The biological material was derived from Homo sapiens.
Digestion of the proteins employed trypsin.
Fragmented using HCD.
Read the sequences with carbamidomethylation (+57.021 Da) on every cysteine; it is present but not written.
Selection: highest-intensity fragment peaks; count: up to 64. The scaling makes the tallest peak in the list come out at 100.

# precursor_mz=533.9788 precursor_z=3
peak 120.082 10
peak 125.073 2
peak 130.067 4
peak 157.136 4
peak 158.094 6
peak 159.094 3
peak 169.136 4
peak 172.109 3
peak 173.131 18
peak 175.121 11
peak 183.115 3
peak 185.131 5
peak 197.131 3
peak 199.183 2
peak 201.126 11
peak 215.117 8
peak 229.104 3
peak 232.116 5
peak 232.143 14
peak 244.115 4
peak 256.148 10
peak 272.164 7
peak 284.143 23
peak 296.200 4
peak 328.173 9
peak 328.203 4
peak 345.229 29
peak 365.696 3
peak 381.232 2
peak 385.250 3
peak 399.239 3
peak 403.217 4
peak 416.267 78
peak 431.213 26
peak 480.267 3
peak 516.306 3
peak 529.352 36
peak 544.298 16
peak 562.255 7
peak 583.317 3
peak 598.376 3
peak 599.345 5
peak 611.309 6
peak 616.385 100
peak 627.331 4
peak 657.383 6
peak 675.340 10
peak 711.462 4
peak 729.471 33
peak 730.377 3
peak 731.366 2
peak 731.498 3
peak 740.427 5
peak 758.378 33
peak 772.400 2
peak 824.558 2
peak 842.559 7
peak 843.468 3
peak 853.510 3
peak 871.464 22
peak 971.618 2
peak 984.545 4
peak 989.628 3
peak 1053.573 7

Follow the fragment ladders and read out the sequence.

The precursor m/z of 533.9788 at charge 3+ translates to a neutral mass of 1598.915 Da.

y series | from C-terminus | start H2O + H+ (19.018):
y1 175.121: +156.103 = R
y2 232.143: +57.022 = G
y3 345.229: +113.086 = L/I
y4 416.267: +71.038 = A
y5 529.352: +113.085 = L/I
y6 616.385: +87.033 = S
y7 729.471: +113.086 = L/I
y8 842.559: +113.088 = L/I
y9 989.628: +147.069 = F
MH+ exceeds the last y ion by 610.29, corresponding to an unassigned stretch

b series (read from the N-terminus; start 1.007, a proton):
b2 229.104: +228.097 = a mass that would fit D + L/I, or E + V, or M + P, or N + N
b3 328.173: +99.069 = V
b5 611.309: +283.136 = a mass that would fit P + W
b6 758.378: +147.069 = F
b7 871.464: +113.086 = L/I
b8 984.545: +113.081 = L/I

Reading, N- to C-terminus: [228.097]V[283.136]FLLSLALGR (unresolved stretches are given as masses). L stands for leucine or isoleucine, which have the same mass.

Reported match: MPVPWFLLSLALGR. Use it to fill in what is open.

MP weighs 228.093, for the gap of 228.097.
PW weighs 283.132, for the gap of 283.136.
Peptide mass: 1598.901 Da (calculated).

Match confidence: 99%
Identified fragments:
* 120.082 = immonium F
* 157.136 = int. LA-CO
* 158.094 = y1-NH3+
* 159.094 = immonium W
* 169.136 = int. PV-CO
* 173.131 = int. LS-CO
* 175.121 = y1+
* 183.115 = int. LS-H2O
* 185.131 = int. LA
* 197.131 = int. PV
* 201.126 = int. LS
* 215.117 = y2-NH3+
* 229.104 = b2+
* 232.143 = y2+
* 256.148 = int. PW-CO
* 272.164 = int. SLA
* 284.143 = int. PW
* 328.173 = b3+
* 328.203 = y3-NH3+
* 345.229 = y3+
* 385.250 = int. LSLA
* 399.239 = y4-NH3+
* 416.267 = y4+
* 431.213 = int. PWF
* 480.267 = int. PVPW
* 529.352 = y5+
* 544.298 = int. PWFL
* 583.317 = a5+
* 598.376 = y6-H2O+
* 611.309 = b5+
* 616.385 = y6+
* 657.383 = int. PWFLL
* 711.462 = y7-H2O+
* 729.471 = y7+
* 740.427 = int. PVPWFL
* 758.378 = b6+
* 842.559 = y8+
* 843.468 = a7+
* 871.464 = b7+
* 971.618 = y9-H2O+
* 984.545 = b8+
* 989.628 = y9+
* 1053.573 = b9-H2O+